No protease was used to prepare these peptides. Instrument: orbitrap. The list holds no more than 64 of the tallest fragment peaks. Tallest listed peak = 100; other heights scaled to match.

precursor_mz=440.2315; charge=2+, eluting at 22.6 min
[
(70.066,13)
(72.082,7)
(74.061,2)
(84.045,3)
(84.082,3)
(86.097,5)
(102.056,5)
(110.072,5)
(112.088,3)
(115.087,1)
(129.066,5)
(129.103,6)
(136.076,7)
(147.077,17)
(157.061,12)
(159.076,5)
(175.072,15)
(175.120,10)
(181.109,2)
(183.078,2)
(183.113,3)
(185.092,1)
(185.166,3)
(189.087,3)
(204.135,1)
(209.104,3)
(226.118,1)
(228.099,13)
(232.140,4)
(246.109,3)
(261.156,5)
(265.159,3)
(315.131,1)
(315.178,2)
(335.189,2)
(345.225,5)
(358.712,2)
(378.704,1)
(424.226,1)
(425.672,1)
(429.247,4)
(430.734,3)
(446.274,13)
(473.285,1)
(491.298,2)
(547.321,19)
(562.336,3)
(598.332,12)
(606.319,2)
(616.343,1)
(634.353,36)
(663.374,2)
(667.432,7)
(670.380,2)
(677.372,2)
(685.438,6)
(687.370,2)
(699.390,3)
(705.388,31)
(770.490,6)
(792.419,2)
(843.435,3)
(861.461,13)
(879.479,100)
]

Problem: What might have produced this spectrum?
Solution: SSASTTLGR, confident, 99%

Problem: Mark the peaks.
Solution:
  175.12 y1
  232.14 y2
  345.23 y3
  446.27 y4
  547.32 y5
  634.35 y6
  705.39 y7
  792.42 y8
  175.07 b2
  246.11 b3
  429.25 y4-NH3
  265.16 y5-H2O^2+
  616.34 y6-H2O
  157.06 b2-H2O
  228.10 b3-H2O
  315.13 b4-H2O
  147.08 a2
  159.08 internal-SA
  189.09 internal-ST
  74.06 Imm-T
  86.10 Imm-L/I
  112.09 Imm-R-NH3

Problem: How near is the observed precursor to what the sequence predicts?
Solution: Calc. m/z 440.2302, error +3.1 ppm.

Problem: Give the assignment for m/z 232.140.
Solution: The signal at m/z 232.140 corresponds to y2, namely the last 2 residues (GR), charge 1+.

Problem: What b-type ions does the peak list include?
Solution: b2 and b3.